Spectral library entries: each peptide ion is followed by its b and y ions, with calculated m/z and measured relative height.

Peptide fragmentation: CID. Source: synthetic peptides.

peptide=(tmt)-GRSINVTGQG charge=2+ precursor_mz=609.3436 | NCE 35
204.098 / 4.8% [y2],
261.119 / 3.6% [y3],
287.192 / 7.2% [b1],
362.167 / 7.2% [y4],
379.230 / 19.3% [b5++],
428.764 / 26.5% [b6++],
443.293 / 9.6% [b2],
461.235 / 6.0% [y5],
466.251 / 8.4% [y9++],
479.288 / 25.3% [b7++],
507.798 / 28.9% [b8++],
530.325 / 3.6% [b3],
571.828 / 100.0% [b9++],
575.278 / 3.6% [y6],
643.409 / 7.2% [b4],
688.362 / 1.2% [y7],
757.452 / 15.7% [b5],
856.520 / 22.9% [b6],
931.496 / 2.4% [y9],
957.568 / 16.9% [b7],
1014.589 / 20.5% [b8]

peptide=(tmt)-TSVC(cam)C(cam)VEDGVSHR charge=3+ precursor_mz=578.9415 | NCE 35
175.119 / 13.3% [y1],
278.154 / 22.2% [y5++],
312.178 / 6.7% [y2],
331.218 / 4.4% [b1],
335.667 / 26.7% [y6++],
399.210 / 37.8% [y3],
400.188 / 20.0% [y7++],
418.250 / 8.9% [b2],
449.723 / 11.1% [y8++],
498.278 / 20.0% [y4],
517.318 / 40.0% [b3],
529.738 / 15.6% [y9++],
555.300 / 31.1% [y5],
609.753 / 8.9% [y10++],
659.287 / 4.4% [y11++],
670.327 / 91.1% [y6],
677.349 / 33.3% [b4],
702.803 / 2.2% [y12++],
780.853 / 75.5% [b12++],
799.369 / 100.0% [y7],
837.380 / 37.8% [b5],
898.438 / 13.3% [y8],
936.448 / 24.4% [b6],
1058.468 / 4.4% [y9],
1065.491 / 13.3% [b7],
1180.518 / 11.1% [b8]

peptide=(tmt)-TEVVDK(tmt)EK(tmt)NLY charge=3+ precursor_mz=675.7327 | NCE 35
331.218 / 3.0% [b1],
460.260 / 12.0% [b2],
559.329 / 8.0% [b3],
565.845 / 6.0% [b6++],
626.887 / 100.0% [y6++],
630.366 / 22.0% [b7++],
658.397 / 9.0% [b4],
684.400 / 4.0% [y7++],
733.935 / 9.0% [y8++],
766.466 / 11.0% [y4],
773.424 / 68.0% [b5],
783.469 / 14.0% [y9++],
808.995 / 3.0% [b8++],
847.990 / 12.0% [y10++],
895.509 / 4.0% [y5],
1252.767 / 1.0% [y6],
1259.725 / 1.0% [b7]

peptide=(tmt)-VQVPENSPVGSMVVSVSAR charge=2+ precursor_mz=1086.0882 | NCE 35
329.239 / 8.0% [b1],
432.257 / 1.0% [y4],
457.297 / 44.0% [b2],
519.289 / 5.0% [y5],
556.366 / 40.0% [b3],
618.357 / 6.0% [y6],
653.418 / 2.0% [b4],
717.425 / 4.0% [y7],
782.461 / 12.0% [b5],
808.409 / 4.0% [y16++],
848.466 / 4.0% [y8],
896.504 / 9.0% [b6],
921.973 / 2.0% [y18++],
935.498 / 4.0% [y9],
983.536 / 13.0% [b7],
992.519 / 11.0% [y10],
1091.588 / 1.0% [y11],
1179.657 / 5.0% [b9],
1188.641 / 26.0% [y12],
1236.679 / 2.0% [b10],
1275.673 / 13.0% [y13],
1323.711 / 2.0% [b11],
1389.715 / 13.0% [y14],
1454.751 / 3.0% [b12],
1518.758 / 3.0% [y15],
1553.819 / 4.0% [b13],
1615.811 / 100.0% [y16],
1652.888 / 5.0% [b14],
1714.879 / 9.0% [y17],
1842.938 / 8.0% [y18],
1997.057 / 1.0% [b18]

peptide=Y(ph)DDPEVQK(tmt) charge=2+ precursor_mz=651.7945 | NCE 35
359.064 / 5.0% [b2],
376.276 / 45.0% [y1],
415.253 / 59.0% [y5++],
472.766 / 25.0% [y6++],
474.091 / 5.0% [b3],
504.334 / 100.0% [y2],
571.144 / 2.0% [b4],
603.403 / 33.0% [y3],
700.186 / 14.0% [b5],
732.445 / 3.0% [y4],
799.255 / 73.0% [b6],
829.498 / 12.0% [y5],
927.313 / 29.0% [b7],
944.525 / 1.0% [y6]

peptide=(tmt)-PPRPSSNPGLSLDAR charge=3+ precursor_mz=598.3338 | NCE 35
246.156 / 30.0% [y2],
414.732 / 1.0% [y8++],
474.267 / 1.0% [y4],
483.272 / 4.0% [b7++],
531.798 / 1.0% [b8++],
560.309 / 2.0% [b9++],
561.299 / 5.0% [y5],
580.377 / 2.0% [b3],
616.851 / 5.0% [b10++],
660.367 / 2.0% [b11++],
716.909 / 2.0% [b12++],
733.889 / 1.0% [y14++],
774.423 / 100.0% [b13++],
809.941 / 4.0% [b14++],
828.457 / 3.0% [y8],
965.537 / 1.0% [b7]

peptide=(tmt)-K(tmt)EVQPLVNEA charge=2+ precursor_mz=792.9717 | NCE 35
333.140 / 2.0% [y3],
432.209 / 1.0% [y4],
520.829 / 9.0% [b5++],
577.371 / 48.0% [b6++],
587.428 / 3.0% [b1],
626.905 / 63.0% [b7++],
642.346 / 22.0% [y6],
683.927 / 36.0% [b8++],
716.471 / 7.0% [b2],
748.448 / 100.0% [b9++],
770.404 / 3.0% [y7],
815.539 / 9.0% [b3],
943.598 / 51.0% [b4],
1153.734 / 8.0% [b6],
1252.803 / 13.0% [b7]

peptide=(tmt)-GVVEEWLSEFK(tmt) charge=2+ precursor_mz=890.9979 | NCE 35
287.192 / 19.0% [b1],
376.276 / 51.0% [y1],
386.260 / 39.0% [b2],
485.328 / 32.0% [b3],
519.795 / 2.0% [y6++],
523.344 / 92.0% [y2],
584.316 / 2.0% [y7++],
614.371 / 68.0% [b4],
652.387 / 29.0% [y3],
698.372 / 1.0% [y9++],
739.419 / 94.0% [y4],
743.414 / 100.0% [b5],
747.906 / 2.0% [y10++],
852.503 / 79.0% [y5],
929.493 / 62.0% [b6],
1038.582 / 99.0% [y6],
1042.577 / 70.0% [b7],
1129.609 / 25.0% [b8],
1167.625 / 59.0% [y7],
1258.652 / 38.0% [b9],
1296.667 / 52.0% [y8],
1395.736 / 42.0% [y9],
1405.720 / 31.0% [b10],
1494.804 / 7.0% [y10]